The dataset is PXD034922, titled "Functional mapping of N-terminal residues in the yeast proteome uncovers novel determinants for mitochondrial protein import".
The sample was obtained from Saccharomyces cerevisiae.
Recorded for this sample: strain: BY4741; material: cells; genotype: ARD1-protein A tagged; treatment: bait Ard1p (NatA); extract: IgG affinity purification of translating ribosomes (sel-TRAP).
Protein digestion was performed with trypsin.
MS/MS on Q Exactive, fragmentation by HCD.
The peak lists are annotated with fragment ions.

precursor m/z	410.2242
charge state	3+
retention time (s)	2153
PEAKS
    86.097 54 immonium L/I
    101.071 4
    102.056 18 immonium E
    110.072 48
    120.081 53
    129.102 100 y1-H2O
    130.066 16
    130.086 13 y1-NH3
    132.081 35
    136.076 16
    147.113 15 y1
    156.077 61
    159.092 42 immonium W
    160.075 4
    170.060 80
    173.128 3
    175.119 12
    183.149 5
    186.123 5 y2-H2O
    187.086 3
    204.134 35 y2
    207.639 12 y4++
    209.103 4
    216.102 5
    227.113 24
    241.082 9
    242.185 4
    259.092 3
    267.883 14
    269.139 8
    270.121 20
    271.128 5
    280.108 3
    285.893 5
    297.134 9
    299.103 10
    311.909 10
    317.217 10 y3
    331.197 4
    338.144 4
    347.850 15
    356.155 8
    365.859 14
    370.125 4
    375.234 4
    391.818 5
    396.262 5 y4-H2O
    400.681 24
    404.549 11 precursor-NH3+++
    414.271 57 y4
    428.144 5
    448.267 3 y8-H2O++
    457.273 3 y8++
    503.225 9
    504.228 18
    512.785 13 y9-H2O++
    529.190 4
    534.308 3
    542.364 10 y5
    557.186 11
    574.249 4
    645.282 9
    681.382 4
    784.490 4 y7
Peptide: WEEELKPLGK
Certainty: 99%
PTMs: none
Molecular formula: C57H89N13O17
Theoretical neutral mass: 1227.6499 Da
Precursor error: +0.7 ppm
Intensity explained: 40%
Backbone bonds with an ion: 7 of 9
Protein: Mitochondrial escape protein 2 (YME2, P32843)
Location: 804-813
Protein's organism: Saccharomyces cerevisiae
Measured neutral mass: 1227.651 Da
Order taken from the database: W1-E2, E4-L5